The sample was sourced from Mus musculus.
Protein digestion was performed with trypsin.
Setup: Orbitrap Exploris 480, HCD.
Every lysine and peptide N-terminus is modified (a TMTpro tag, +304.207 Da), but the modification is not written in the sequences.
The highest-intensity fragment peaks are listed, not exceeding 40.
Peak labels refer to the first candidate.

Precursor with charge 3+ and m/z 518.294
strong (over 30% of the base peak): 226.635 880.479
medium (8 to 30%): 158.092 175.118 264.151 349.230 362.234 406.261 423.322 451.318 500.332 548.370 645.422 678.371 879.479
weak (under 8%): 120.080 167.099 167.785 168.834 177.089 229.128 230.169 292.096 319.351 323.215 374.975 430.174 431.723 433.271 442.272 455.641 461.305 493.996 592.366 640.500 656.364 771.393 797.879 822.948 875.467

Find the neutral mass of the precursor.
It comes to 1551.860 Da, via (m/z − 1.00728) × 3.

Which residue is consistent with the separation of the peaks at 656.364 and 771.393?
Between the peaks lies a gap of 115.029, matching aspartate (D), for which the residue mass is 115.027.

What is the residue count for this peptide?
8 residues in total.

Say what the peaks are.
451.318: y1+, 548.370: y2+, 645.422: y3+, 323.215: y3++, 442.272: b1+, 656.364: b3+, 771.393: b4+, 880.479: y5-NH3+

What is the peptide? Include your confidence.
HVDDHPPK
How sure: 0.99
Could also be: nothing close

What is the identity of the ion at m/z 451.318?
m/z 451.318 is due to y1+, that is, the last residue (K), charge 1+.

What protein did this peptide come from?
Tight junction protein 1 (Tjp1, P39447), residues 358 to 365.

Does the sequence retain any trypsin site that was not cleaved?
None present.